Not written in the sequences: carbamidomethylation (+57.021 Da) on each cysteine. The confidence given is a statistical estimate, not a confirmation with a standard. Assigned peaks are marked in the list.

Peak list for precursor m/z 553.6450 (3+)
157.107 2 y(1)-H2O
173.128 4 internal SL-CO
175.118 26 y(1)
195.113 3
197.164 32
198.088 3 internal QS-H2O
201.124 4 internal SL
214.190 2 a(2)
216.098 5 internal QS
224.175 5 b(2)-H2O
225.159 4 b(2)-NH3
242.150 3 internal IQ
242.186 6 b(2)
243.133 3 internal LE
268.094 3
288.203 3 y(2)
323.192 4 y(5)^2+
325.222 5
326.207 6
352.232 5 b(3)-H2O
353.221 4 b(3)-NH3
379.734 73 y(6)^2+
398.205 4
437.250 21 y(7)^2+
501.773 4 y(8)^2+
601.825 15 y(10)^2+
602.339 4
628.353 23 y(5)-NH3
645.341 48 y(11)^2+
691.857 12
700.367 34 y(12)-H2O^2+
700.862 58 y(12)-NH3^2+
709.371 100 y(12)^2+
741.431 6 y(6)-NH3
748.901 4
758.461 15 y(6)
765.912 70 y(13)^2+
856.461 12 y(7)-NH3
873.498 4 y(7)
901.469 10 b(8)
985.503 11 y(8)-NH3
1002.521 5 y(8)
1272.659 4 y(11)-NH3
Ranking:
#1 KIQSSLEDISNRLR, confident
Elemental formula: C69H123N23O24
Calculated monoisotopic mass: 1657.9111 Da
Mass error: +1.2 ppm
Backbone bonds with an ion: 10 of 13
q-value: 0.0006
Neutral mass: 1657.913 Da
Residues whose order the peaks leave open: S5-L6, S10-R12

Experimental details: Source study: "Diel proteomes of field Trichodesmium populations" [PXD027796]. Proteins were cut into peptides with trypsin. Spectrometer: Q Exactive HF.